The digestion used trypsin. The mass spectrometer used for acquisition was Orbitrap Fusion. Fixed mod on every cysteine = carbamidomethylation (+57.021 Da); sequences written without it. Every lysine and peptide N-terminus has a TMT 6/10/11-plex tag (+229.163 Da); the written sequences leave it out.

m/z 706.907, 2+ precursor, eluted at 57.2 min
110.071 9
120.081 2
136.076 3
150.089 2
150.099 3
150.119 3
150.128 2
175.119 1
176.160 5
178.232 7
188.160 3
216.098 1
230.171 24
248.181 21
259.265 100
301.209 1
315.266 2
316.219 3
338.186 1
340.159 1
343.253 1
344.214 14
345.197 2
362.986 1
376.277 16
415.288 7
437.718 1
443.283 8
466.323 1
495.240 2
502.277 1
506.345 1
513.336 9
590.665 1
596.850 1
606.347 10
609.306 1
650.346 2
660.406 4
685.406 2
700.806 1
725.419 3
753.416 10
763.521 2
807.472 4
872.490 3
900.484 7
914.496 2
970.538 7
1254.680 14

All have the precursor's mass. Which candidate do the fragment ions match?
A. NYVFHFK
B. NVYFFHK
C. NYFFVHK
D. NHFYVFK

B, peptide NVYFFHK.

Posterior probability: 99%
Ion assignments:
- 230.171: tag ion
- 376.277: y1
- 344.214: b1
- 606.347: b3
- 753.416: b4
- 513.336: y2
- 110.071: Imm-H
- 443.283: b2
- 970.538: y5
- 415.288: a2
- 900.484: b5
- 660.406: y3
- 807.472: y4
- 725.419: a4
- 316.219: a1
- 136.076: Imm-Y
- 872.490: a5
- 120.081: Imm-F